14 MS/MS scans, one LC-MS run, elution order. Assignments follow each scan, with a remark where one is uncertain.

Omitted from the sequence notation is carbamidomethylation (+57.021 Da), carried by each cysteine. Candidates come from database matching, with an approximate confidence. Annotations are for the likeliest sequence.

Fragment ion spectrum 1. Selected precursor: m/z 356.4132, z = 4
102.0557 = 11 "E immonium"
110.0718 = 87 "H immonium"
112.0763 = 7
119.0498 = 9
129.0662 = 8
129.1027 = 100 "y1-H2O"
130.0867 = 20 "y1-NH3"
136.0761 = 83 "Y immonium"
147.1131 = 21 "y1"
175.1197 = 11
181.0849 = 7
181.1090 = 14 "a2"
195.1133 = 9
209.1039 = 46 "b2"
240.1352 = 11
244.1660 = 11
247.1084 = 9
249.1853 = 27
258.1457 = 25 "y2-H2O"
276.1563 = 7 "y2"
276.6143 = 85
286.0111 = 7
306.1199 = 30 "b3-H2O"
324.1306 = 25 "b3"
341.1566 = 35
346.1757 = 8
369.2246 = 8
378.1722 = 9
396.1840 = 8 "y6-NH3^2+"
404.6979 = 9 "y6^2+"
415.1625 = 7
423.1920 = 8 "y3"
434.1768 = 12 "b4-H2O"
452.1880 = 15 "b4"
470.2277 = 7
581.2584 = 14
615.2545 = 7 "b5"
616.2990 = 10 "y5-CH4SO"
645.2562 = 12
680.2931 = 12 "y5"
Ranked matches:
* HADQYKEQM[+15.9949]EK	99%

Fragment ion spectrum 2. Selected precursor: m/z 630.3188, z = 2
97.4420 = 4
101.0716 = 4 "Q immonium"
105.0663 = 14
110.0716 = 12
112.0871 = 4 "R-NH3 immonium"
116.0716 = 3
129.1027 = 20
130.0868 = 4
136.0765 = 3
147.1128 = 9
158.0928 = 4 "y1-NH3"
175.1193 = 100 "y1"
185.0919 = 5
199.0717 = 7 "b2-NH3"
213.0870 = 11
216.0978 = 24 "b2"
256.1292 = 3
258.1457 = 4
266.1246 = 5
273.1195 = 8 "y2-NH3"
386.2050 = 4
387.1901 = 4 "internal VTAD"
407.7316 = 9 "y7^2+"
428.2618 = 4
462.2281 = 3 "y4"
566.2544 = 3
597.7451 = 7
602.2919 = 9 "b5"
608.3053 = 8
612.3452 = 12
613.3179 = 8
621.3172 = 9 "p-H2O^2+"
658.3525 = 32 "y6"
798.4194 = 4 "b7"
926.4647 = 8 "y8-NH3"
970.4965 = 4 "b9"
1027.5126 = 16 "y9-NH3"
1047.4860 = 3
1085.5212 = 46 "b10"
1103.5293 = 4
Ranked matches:
* SQTERPVTADR	99%

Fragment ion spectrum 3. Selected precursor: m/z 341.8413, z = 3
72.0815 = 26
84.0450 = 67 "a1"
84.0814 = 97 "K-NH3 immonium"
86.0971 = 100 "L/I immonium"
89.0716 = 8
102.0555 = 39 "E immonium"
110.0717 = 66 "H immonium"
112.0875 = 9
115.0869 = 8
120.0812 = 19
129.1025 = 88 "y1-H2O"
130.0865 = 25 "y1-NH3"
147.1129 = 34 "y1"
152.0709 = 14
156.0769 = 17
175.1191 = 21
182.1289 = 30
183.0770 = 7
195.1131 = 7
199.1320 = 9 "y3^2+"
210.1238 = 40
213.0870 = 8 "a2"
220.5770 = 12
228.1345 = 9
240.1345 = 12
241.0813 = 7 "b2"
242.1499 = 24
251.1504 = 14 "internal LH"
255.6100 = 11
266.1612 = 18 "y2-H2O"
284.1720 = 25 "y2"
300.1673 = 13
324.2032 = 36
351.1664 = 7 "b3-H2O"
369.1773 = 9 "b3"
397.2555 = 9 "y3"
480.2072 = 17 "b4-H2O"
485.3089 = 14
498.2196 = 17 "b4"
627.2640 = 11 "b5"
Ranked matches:
* [-17.0265]-QEKEELHK	99%

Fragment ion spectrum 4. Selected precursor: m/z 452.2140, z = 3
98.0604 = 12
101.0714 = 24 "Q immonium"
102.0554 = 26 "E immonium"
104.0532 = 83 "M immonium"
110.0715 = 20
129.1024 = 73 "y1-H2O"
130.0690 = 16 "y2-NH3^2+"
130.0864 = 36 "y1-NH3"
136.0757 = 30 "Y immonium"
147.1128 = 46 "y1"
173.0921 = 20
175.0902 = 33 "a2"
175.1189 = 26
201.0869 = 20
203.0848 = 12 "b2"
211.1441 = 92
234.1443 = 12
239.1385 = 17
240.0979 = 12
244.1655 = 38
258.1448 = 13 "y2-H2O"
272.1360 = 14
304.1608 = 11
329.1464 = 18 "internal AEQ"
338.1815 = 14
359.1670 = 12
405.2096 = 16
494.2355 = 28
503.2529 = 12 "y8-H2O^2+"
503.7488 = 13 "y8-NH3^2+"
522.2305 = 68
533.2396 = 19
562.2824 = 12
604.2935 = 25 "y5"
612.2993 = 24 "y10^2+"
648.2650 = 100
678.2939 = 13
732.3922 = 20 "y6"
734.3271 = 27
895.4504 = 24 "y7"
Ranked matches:
* MAEQYKEQAEK	99%

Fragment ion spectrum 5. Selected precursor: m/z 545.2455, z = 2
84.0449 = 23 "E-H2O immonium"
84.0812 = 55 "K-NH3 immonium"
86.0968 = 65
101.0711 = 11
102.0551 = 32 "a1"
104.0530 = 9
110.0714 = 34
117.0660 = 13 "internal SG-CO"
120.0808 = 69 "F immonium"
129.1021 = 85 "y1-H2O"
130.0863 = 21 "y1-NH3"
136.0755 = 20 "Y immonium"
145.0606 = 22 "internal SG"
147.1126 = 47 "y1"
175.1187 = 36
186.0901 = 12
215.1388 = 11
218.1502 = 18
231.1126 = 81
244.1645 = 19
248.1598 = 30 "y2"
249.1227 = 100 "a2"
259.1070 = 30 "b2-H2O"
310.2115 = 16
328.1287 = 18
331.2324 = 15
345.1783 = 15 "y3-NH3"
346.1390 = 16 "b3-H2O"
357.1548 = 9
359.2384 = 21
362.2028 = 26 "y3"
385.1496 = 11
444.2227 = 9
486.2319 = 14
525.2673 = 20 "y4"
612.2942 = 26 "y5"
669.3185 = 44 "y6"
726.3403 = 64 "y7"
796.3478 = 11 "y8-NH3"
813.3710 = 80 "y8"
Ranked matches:
* EFSGGSYNTK	99%

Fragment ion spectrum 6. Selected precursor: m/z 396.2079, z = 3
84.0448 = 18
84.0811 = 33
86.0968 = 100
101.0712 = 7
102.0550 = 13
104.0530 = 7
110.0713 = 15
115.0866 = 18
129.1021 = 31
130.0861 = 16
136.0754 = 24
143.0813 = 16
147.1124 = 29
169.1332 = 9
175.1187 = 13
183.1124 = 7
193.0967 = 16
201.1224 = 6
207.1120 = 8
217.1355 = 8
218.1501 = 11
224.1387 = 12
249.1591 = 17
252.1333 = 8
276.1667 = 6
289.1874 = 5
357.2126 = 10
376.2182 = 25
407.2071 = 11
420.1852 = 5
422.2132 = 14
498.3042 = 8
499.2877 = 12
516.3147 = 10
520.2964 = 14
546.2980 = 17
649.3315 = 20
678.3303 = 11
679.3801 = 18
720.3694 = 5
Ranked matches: no reliable match

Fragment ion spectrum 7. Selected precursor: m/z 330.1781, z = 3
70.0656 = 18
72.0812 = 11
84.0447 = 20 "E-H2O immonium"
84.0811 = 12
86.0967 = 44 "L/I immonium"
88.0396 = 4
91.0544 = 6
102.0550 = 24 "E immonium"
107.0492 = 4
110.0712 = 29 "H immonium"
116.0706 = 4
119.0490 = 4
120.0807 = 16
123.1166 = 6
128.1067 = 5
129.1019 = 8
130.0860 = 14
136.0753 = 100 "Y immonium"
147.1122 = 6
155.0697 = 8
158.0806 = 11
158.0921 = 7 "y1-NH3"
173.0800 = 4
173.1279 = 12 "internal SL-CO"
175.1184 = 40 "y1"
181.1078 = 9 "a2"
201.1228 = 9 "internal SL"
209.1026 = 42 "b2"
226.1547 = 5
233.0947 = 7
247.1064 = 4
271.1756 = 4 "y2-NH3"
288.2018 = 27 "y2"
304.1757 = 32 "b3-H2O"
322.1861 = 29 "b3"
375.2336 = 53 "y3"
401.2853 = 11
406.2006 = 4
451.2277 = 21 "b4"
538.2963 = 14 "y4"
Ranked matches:
* HALEYSLR	99%

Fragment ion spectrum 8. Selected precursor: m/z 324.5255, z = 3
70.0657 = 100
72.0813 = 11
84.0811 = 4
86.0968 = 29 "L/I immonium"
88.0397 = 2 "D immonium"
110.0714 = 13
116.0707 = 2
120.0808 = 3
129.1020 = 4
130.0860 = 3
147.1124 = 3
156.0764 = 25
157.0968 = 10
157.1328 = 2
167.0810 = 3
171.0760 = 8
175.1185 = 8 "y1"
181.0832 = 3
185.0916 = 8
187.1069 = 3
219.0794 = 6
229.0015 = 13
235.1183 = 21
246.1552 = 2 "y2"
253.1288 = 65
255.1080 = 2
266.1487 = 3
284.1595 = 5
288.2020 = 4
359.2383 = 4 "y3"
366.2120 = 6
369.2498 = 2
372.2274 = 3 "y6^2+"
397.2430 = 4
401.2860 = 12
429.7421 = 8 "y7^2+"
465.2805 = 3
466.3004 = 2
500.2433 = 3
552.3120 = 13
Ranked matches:
* LDRLDLAR	90%

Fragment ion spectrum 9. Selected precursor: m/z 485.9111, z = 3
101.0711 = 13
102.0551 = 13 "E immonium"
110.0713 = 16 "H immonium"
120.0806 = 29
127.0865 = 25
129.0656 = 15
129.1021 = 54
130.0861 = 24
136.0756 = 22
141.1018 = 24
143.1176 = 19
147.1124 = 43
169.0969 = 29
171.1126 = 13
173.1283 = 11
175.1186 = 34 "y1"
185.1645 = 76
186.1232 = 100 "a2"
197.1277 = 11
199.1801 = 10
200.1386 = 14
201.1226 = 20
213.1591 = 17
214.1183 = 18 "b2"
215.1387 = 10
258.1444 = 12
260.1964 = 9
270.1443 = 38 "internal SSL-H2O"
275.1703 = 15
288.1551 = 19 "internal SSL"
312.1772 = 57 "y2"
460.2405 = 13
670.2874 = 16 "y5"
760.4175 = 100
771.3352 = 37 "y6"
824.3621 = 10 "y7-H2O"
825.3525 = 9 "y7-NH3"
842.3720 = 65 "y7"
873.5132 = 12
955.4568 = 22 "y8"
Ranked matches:
* NVSSLIATNEDHR	99%

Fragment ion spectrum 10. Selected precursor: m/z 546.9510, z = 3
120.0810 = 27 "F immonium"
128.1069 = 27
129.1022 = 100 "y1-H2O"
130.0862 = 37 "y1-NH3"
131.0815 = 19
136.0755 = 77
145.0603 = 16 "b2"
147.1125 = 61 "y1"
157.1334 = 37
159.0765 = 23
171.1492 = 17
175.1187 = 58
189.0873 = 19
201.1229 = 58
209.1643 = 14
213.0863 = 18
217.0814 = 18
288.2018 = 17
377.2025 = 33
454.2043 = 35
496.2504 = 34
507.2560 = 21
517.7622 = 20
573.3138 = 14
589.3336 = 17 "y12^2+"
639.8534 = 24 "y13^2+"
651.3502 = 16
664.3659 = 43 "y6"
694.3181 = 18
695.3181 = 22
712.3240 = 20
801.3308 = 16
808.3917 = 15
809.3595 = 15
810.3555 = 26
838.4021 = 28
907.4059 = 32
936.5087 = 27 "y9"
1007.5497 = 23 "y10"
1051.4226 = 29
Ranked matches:
* GSSETGLAGSKPFSSVK	90%

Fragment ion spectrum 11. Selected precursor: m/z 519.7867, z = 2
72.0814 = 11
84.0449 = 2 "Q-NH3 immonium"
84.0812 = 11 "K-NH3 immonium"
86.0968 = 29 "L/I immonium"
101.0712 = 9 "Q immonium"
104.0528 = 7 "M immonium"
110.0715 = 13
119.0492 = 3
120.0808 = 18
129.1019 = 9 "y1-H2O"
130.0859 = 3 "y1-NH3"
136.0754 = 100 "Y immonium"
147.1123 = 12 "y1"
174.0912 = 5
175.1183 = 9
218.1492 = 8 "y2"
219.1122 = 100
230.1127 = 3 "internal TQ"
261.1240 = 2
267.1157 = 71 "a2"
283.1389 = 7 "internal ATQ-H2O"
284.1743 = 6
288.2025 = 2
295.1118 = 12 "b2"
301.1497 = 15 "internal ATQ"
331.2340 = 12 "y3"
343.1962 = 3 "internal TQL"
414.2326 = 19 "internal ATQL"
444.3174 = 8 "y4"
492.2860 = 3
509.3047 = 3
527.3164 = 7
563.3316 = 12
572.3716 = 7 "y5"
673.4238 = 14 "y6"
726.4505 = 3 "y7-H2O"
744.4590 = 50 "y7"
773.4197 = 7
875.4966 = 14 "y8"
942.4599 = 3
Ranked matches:
* YMATQLLAK	99%

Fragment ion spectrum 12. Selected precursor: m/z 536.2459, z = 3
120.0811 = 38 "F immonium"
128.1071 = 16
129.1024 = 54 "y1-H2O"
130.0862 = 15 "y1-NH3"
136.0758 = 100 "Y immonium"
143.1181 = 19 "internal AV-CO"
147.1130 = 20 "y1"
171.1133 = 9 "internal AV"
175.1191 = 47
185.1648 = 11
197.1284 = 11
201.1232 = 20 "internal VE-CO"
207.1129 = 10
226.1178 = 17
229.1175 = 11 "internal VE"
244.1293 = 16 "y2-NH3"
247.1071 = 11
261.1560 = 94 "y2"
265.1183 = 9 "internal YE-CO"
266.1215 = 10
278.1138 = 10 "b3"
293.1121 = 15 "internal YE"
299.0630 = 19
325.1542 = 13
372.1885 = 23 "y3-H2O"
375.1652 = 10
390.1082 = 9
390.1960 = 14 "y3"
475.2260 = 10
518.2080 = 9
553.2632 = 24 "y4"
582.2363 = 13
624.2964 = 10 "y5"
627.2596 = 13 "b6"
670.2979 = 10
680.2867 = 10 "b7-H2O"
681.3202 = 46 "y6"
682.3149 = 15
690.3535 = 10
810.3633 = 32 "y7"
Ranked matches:
* YGGMFAAVEGAYENK	99%

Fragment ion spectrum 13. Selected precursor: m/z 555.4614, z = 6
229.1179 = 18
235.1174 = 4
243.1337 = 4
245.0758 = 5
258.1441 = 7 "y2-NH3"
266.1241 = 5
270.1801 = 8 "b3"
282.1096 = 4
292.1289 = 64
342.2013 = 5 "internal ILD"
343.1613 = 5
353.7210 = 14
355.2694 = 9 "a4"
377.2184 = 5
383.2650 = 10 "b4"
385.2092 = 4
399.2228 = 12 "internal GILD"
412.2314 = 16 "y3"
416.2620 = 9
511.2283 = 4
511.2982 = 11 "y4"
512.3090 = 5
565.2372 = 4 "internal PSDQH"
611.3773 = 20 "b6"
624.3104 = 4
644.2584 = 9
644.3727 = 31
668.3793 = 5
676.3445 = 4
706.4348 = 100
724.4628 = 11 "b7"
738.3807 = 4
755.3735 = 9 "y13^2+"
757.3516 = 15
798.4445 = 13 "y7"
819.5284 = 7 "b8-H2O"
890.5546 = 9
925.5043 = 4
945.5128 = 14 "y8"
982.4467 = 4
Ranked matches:
* LVGILDILDEENRLPQPSDQHFTSVVHQK	90%

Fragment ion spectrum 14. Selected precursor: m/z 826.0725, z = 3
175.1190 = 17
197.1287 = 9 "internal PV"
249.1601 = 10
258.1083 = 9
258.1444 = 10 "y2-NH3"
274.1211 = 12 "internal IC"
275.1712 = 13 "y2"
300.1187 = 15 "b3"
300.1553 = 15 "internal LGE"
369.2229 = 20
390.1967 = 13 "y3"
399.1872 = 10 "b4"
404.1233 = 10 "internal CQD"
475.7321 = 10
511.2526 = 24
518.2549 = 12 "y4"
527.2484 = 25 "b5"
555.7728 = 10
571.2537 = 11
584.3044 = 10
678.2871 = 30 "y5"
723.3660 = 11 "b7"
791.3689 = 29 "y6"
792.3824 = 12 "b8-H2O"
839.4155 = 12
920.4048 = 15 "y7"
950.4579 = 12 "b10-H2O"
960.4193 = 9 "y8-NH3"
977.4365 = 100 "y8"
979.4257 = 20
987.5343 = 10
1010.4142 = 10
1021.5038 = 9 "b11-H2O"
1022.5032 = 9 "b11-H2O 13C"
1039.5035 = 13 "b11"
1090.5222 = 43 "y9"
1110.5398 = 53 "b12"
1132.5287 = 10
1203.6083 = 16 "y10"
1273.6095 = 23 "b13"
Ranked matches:
* SPDVQPVSASAAYILGEICQDQK	99%

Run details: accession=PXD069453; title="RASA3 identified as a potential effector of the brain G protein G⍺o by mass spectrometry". Organism(s): Mus musculus. Sample conditions: material: whole brain lysate immunoprecipitate; treatment: anti-Gαo IP, GTPγS; dose: 100 µM nucleotide; extract: gel plug in-gel tryptic digest. Enzyme used for proteolysis: trypsin. Acquisition instrument: Q Exactive Plus.